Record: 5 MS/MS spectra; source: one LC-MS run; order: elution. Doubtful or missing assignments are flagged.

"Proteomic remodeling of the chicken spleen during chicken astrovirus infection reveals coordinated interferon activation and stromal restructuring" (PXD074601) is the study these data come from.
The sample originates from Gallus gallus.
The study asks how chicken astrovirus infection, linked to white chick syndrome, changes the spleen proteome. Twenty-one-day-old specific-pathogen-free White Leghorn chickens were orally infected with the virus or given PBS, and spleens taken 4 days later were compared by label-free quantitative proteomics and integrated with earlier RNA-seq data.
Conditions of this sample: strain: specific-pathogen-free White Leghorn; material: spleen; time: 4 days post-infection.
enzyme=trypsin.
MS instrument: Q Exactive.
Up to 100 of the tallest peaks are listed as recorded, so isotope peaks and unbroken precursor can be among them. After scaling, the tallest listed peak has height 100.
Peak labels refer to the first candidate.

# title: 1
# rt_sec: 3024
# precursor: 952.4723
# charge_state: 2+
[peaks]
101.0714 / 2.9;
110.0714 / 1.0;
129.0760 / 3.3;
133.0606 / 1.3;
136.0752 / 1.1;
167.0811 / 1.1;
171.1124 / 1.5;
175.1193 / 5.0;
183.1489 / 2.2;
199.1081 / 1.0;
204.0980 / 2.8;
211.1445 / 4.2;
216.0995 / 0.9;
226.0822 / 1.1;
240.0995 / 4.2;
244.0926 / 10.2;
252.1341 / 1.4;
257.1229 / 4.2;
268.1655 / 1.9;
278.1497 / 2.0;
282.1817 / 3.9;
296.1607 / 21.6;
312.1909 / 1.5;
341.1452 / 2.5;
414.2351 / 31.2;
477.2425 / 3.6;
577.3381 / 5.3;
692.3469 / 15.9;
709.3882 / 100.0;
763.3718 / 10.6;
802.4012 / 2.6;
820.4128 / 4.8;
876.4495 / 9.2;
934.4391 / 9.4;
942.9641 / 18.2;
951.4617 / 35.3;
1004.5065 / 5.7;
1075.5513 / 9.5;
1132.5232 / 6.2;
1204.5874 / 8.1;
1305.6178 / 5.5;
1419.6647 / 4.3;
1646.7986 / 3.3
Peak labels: a1 = 101.0714; y1 = 175.1193; b2-17 = 240.0995; b2 = 257.1229; y4 = 477.2425; y7 = 763.3718; y8 = 876.4495; precursor-18^2 = 942.9641; y9 = 1004.5065; y10 = 1075.5513; y11 = 1204.5874; y12 = 1305.6178; y13 = 1419.6647; y15 = 1646.7986
Sequence: QQLNNTEAQLASQSSQR as its M+1 isotope, 99%
Explained intensity: 25% | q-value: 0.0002

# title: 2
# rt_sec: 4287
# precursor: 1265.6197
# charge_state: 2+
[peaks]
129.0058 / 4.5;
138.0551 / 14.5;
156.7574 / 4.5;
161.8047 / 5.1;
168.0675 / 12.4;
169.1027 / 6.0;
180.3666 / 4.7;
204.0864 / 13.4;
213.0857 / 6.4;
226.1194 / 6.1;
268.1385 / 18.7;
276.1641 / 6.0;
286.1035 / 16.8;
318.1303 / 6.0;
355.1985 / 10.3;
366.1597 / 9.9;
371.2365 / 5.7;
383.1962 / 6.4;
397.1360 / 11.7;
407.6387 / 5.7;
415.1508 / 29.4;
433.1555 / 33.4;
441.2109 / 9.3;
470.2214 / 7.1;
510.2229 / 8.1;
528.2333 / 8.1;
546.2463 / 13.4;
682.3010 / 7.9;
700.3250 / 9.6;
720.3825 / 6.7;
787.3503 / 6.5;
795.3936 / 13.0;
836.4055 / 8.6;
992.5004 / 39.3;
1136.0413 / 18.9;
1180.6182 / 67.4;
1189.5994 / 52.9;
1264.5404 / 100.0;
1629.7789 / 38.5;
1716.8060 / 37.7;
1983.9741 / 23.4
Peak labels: int. PQ = 226.1194; b3-18 = 286.1035; b4-18 = 415.1508; b4 = 433.1555; int. PASVD = 470.2214; b5-18 = 528.2333; b5 = 546.2463; y7 = 720.3825; b8-18 = 795.3936; y20^2 = 992.5004; y12 = 1189.5994; y16 = 1629.7789; y17 = 1716.8060; y20 = 1983.9741
Sequence: DSTEIPAVSPQSQPASVDSSTAVQK as its M+1 isotope, 90%
Explained intensity: 46% | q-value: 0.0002

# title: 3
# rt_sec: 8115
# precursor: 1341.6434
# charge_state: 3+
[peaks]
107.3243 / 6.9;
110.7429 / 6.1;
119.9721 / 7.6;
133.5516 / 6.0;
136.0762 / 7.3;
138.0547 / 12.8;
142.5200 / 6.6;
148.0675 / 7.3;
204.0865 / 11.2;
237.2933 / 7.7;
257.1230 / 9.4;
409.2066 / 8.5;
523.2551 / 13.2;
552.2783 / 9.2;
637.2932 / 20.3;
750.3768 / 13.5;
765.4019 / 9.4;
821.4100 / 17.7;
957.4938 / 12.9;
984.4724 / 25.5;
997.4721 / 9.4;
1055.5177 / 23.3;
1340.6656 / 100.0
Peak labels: immonium Y = 136.0762; int. QQ = 257.1230; y3 = 409.2066; y4 = 523.2551; b5-17 = 552.2783; y5 = 637.2932; y6 = 750.3768; y7 = 821.4100; y8 = 984.4724; y9 = 1055.5177
Sequence: QLQQAVTGISNAAQATASDDAAQQQGGGGELAYALNNFDK as its M+1 isotope, 50%

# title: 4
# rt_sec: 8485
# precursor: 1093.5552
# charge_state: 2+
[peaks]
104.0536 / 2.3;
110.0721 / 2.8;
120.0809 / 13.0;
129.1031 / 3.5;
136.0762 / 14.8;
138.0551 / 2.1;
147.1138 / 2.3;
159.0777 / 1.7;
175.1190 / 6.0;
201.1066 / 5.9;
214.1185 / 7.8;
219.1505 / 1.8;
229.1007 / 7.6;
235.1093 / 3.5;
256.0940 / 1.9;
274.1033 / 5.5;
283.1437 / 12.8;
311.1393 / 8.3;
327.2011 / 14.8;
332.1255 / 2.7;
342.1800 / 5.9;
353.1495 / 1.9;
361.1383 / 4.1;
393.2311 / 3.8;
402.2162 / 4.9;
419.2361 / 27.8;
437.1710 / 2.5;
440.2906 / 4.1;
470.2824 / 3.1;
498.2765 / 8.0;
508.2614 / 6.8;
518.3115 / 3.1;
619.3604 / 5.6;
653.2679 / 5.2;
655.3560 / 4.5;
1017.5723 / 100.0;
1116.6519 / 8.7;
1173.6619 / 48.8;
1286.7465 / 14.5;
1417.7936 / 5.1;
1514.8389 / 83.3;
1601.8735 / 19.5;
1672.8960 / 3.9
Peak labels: immonium M = 104.0536; immonium F = 120.0809; immonium Y = 136.0762; int. AS = 159.0777; y1 = 175.1190; int. PM-28 = 201.1066; int. PM = 229.1007; int. FS = 235.1093; int. SDA-18 = 256.0940; int. SDA = 274.1033; a2 = 283.1437; b2 = 311.1393; int. SDAS = 361.1383; y3-17 = 402.2162; y3 = 419.2361; int. PMLGV = 498.2765; y4 = 518.3115; y5 = 619.3604; y9 = 1017.5723; y11 = 1173.6619; y12 = 1286.7465; y13 = 1417.7936; y14 = 1514.8389; y15 = 1601.8735; y16 = 1672.8960
Sequence: YFSDASPMLGVPTTVTVPFR as its M+1 isotope, 99%
Explained intensity: 83% | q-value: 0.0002

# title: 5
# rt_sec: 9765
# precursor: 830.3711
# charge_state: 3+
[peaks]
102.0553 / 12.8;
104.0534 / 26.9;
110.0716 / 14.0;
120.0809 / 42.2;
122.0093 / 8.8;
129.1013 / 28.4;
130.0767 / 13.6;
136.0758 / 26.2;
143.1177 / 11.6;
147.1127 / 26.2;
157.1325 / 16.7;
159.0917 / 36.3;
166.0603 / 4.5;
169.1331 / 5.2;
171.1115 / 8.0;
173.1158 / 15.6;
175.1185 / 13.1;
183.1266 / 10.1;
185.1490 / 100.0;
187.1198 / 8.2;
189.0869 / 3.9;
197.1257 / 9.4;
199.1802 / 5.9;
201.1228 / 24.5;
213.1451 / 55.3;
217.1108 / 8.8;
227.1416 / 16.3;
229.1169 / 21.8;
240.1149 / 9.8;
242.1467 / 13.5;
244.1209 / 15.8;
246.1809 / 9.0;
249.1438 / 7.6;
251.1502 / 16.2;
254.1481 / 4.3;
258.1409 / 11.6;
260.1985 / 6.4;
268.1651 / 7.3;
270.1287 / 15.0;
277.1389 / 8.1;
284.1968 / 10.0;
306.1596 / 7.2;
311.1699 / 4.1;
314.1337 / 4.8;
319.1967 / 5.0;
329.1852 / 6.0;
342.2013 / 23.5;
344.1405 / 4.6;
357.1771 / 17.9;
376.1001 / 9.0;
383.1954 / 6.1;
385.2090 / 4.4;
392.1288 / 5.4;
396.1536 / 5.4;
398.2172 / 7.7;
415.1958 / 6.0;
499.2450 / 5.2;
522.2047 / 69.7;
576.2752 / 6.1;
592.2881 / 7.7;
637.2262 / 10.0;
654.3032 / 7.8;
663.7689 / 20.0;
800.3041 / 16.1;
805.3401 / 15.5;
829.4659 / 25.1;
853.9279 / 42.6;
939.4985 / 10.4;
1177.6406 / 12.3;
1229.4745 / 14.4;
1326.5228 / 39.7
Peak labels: immonium E = 102.0553; immonium M = 104.0534; y1-18 = 129.1013; immonium Y = 136.0758; y1 = 147.1127; y2-18 = 258.1409; b3 = 342.2013; int. PC[Methylthio]E = 376.1001; int. LEC[Methylthio] = 392.1288; y4 = 522.2047; y5 = 637.2262; y12^2 = 663.7689; y6 = 800.3041; y11 = 1229.4745; y12 = 1326.5228
Sequence: VLEC[Methylthio]LASGIVMPDGSGIYDPC[Methylthio]EK as its M+1 isotope, 90%
Explained intensity: 30% | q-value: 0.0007